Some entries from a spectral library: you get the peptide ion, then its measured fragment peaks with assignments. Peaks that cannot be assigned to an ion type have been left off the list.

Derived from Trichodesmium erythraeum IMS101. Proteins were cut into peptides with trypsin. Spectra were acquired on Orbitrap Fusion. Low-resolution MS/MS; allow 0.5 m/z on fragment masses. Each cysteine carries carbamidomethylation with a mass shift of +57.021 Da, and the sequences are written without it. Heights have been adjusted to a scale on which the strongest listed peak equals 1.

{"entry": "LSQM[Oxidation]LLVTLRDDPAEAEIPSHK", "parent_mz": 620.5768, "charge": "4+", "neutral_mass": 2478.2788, "peaks": [[129.07, 0.09, "y1-18"], [173.10, 0.17, "a2"], [201.07, 0.16, "b2"], [266.12, 0.12, "y2-18"], [284.13, 0.20, "y2"], [311.13, 0.08, "b3-18"], [371.15, 0.10, "y3"], [450.21, 0.16, "y4-18"], [468.20, 1.00, "y4"], [469.23, 0.23, "y4 isotope"], [476.13, 0.12, "b4"], [489.16, 0.08, "y13^3"], [561.22, 0.08, "a5"], [581.22, 0.31, "y5"], [582.27, 0.09, "y5 isotope"], [586.29, 0.11, "b10^2"], [589.16, 0.16, "b5"], [692.27, 0.11, "y6-18 or b12-18^2"], [701.79, 0.08, "b12^2"], [710.29, 0.13, "y6"], [781.30, 0.20, "y7"], [782.30, 0.11, "y7 isotope"], [785.29, 0.08, "b14^2"], [840.30, 0.15, "y15^2"], [889.38, 0.11, "y16^2"], [910.38, 0.13, "y8"], [981.36, 0.13, "y9"]]}
Reliability: 99%

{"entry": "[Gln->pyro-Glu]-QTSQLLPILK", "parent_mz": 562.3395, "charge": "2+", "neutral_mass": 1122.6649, "peaks": [[146.96, 0.16, "y1"], [185.01, 0.08, "a2"], [195.09, 0.05, "b2-18"], [212.99, 0.07, "b2"], [242.09, 0.05, "y2-18"], [260.15, 0.46, "y2"], [282.08, 0.09, "b3-18"], [373.21, 0.10, "y3"], [400.02, 0.05, "a4"], [410.01, 0.26, "b4-18"], [428.07, 0.61, "b4"], [429.10, 0.06, "b4 isotope"], [470.26, 1.00, "y4"], [471.25, 0.22, "y4 isotope"], [523.14, 0.07, "b5-18"], [541.13, 0.21, "b5"], [542.12, 0.08, "b5 isotope"], [566.22, 0.06, "y5-17"], [583.26, 0.52, "y5"], [584.31, 0.17, "y5 isotope"], [696.38, 0.32, "y6"], [697.38, 0.13, "y6 isotope"], [807.41, 0.21, "y7-17"], [808.40, 0.13, "y7-17 isotope"]]}
Reliability: 99%

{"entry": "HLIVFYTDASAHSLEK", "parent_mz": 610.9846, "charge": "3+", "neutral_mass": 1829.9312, "peaks": [[136.09, 1.00, "immonium Y"], [147.10, 0.17, "y1"], [223.19, 0.66, "a2 or b4-18^2"], [251.14, 0.75, "b2"], [276.13, 0.09, "y2"], [346.21, 0.46, "b3-18"], [364.22, 0.43, "b3"], [365.18, 0.09, "b3 isotope"], [389.19, 0.08, "y3"], [421.68, 0.11, "y8^2"], [435.27, 0.10, "a4"], [463.28, 0.79, "b4"], [464.25, 0.19, "b4 isotope"], [476.26, 0.32, "y4"], [582.33, 0.26, "a5"], [595.26, 0.11, "y5-18"], [613.27, 0.40, "y5"], [614.27, 0.12, "y5 isotope"], [684.29, 0.29, "y6"], [685.25, 0.12, "y6 isotope"], [771.32, 0.54, "y7"], [772.31, 0.19, "y7 isotope"], [773.34, 0.37, "b6"], [774.34, 0.13, "b6 isotope"], [842.35, 0.45, "y8"], [843.34, 0.17, "y8 isotope"], [957.36, 0.44, "y9"], [958.34, 0.19, "y9 isotope"], [989.41, 0.11, "b8"], [1040.42, 0.12, "y10-18"], [1058.41, 0.50, "y10"], [1059.42, 0.26, "y10 isotope"], [1221.45, 0.20, "y11"], [1222.42, 0.15, "y11 isotope"], [1368.51, 0.11, "y12"], [1369.51, 0.08, "y12 isotope"]]}
Reliability: 99%